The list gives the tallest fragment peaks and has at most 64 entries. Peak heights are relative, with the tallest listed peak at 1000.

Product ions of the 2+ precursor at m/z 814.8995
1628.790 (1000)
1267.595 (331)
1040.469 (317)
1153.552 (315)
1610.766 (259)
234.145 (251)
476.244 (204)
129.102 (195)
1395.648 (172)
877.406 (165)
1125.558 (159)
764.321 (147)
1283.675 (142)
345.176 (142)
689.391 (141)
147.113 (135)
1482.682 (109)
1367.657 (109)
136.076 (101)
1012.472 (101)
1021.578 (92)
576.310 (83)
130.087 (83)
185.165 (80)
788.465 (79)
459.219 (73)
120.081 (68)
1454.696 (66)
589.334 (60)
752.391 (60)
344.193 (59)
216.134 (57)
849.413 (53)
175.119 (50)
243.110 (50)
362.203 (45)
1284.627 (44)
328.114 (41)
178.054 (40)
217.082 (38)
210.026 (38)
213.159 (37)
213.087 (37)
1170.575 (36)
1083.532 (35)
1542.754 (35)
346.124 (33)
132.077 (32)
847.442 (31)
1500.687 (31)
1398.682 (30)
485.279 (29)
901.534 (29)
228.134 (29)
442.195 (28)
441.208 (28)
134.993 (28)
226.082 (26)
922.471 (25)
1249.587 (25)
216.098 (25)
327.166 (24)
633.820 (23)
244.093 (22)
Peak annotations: 120.08: F immonium | 129.10: y1-H2O | 130.09: y1-NH3 | 136.08: Y immonium | 147.11: y1 | 213.09: b2-H2O | 216.10: int QS | 216.13: y2-H2O | 217.08: int TD | 228.13: int LN | 234.15: y2 | 243.11: int NQ | 328.11: b3-H2O | 344.19: y3-H2O | 345.18: y3-NH3 | 346.12: b3 | 362.20: y3 | 459.22: y4-NH3 | 476.24: y4 | 589.33: y5 | 752.39: y6 | 764.32: b6 | 849.41: a7 | 877.41: b7 | 1012.47: a8 | 1021.58: y8 | 1040.47: b8 | 1125.56: a9 | 1153.55: b9 | 1249.59: b10-H2O | 1267.60: b10 | 1283.68: y10 | 1367.66: a11 | 1395.65: b11 | 1454.70: a12 | 1482.68: b12 | 1628.79: p
Potential peptides: {"[Acetyl]-STDFDRIYLNQSK": "secure"}
Elemental formula: C71H109N19O25
Calculated monoisotopic mass: 1627.7842 Da
Share of listed intensity explained: 79%
Bonds covered: 9 of 12
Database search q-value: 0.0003
Source protein: FACT complex subunit POB3 (POB3, Q04636)
Residues: 2-14
Observed mass: 1627.784 Da

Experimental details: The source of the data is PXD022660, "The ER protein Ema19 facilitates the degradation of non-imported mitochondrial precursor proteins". Organisms in this study: Chlamydomonas reinhardtii and Saccharomyces cerevisiae. Conditions of this sample: material: cell lysate; medium: full medium with 2% glucose; extract: GFP-Trap co-immunoprecipitation, on-bead tryptic digest. Protein cleavage by trypsin. Instrument for these spectra: Q Exactive HF. Where isotope peaks gave a fragment's charge, it was converted to its singly charged m/z.